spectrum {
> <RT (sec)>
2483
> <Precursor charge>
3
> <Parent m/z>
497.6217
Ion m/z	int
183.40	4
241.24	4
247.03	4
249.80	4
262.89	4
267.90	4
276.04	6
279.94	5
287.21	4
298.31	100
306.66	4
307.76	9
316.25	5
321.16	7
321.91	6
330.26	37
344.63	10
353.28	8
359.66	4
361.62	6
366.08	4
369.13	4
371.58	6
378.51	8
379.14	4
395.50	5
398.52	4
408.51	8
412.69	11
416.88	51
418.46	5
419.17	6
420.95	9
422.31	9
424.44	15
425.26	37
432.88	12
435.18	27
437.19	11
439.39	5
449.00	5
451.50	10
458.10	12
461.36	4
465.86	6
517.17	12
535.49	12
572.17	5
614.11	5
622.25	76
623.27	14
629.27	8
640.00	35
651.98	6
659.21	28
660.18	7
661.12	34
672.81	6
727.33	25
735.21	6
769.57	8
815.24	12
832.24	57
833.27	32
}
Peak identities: 622.25 y6, 735.21 y7, 832.24 y8, 416.88 y8 2+, 661.12 y12 2+, 659.21 b5, 330.26 b5 2+, 435.18 b7 2+, 672.81 b12 2+, 517.17 y5-H2O, 623.27 y6 13C, 660.18 b5 13C, 833.27 y8 13C
Matches:
1. [+57.0215]-IKNVM[+15.9949]PLSAGLFK: 0.85
Elemental formula: C68H115N17O18S
Monoisotopic mass: 1489.8327 Da
Bonds covered: 5 of 12
Precursor neutral mass: 1489.843 Da

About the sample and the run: The sample was sourced from Mus musculus. Proteins were digested with trypsin. Mass spectrometer: LTQ Orbitrap Discovery. Fragmentation method: CID. Fragments were measured at unit resolution, so match them within 0.5 m/z.